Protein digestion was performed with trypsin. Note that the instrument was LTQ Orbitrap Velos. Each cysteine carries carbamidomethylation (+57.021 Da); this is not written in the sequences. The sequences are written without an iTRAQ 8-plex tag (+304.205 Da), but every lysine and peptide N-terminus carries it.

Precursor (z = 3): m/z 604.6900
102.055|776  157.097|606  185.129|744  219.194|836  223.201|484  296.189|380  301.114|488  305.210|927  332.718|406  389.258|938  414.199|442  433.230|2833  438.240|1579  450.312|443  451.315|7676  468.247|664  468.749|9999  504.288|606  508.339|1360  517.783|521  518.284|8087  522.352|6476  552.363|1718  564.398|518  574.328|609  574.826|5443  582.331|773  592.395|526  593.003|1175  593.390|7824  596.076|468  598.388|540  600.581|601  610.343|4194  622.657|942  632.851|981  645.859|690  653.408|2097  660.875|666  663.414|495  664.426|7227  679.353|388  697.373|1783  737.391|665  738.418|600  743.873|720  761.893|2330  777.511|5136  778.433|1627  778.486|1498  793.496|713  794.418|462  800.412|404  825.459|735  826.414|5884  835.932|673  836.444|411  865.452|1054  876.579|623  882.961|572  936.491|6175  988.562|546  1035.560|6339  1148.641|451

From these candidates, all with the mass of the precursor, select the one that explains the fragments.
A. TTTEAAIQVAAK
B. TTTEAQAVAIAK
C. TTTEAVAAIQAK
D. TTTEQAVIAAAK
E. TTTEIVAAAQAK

D fits best. Matched ions (b and y): 4 for A, 5 for B, 3 for C, 13 for D and 3 for E.

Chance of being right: 0.99
Assignments: {"y1": 451.315, "y2": 522.352, "y3": 593.390, "y4": 664.426, "y4²⁺": 332.718, "y5": 777.511, "y5²⁺": 389.258, "y6": 876.579, "b4": 737.391, "b5": 865.452, "b6": 936.491, "b7": 1035.560, "b8": 1148.641, "IA internal": 185.129, "immonium E": 102.055, "cleaved tag": 305.210}